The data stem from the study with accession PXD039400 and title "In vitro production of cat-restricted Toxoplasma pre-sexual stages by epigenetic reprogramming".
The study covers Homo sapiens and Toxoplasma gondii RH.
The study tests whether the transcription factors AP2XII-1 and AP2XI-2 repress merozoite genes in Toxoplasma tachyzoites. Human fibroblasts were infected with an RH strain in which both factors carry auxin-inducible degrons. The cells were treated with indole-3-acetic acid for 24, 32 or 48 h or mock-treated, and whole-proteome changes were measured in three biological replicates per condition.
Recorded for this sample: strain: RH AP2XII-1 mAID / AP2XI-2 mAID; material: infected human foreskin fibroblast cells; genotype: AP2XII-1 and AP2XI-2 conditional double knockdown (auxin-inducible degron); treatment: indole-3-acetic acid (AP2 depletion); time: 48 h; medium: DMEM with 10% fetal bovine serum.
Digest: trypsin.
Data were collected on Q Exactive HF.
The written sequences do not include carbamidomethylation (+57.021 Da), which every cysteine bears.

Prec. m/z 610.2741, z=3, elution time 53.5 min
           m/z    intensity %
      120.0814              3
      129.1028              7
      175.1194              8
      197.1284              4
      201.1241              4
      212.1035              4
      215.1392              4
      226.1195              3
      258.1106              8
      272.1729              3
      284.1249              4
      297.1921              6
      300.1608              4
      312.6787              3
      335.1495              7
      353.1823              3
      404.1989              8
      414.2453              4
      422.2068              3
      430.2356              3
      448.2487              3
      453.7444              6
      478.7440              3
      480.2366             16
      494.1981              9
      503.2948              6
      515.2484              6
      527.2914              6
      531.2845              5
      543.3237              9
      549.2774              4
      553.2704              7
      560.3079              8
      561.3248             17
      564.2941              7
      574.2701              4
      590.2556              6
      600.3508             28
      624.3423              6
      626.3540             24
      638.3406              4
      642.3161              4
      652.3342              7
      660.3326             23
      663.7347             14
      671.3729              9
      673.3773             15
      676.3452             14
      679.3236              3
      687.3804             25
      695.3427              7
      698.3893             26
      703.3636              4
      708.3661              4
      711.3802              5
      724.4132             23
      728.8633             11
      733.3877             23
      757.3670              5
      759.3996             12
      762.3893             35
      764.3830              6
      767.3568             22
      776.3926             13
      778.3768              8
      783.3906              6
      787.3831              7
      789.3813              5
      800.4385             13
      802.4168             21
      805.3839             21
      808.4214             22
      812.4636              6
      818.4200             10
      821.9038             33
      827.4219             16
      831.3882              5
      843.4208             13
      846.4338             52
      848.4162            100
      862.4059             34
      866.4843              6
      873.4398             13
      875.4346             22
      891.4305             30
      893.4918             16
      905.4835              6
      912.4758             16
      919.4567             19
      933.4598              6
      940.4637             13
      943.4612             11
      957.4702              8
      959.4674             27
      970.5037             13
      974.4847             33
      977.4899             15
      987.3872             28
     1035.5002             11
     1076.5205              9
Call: FESGDEGTSTMSPSVAAR (confidence 90%)
PTMs: none
Formula: C74H117N21O31S
Calculated monoisotopic mass: 1827.7945 Da
Mass error: +3.3 ppm
Bonds covered: 5 of 17
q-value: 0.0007
Organism: Toxoplasma gondii
Stretches of unproven order: F1-T10, S14-A17
Annotated peaks:
y(1)	175.1194
y(5)	503.2948
y(6)	600.3508
y(7)	687.3804
y(8)	818.4200
y(12)-NH3++	574.2701
immonium F	120.0814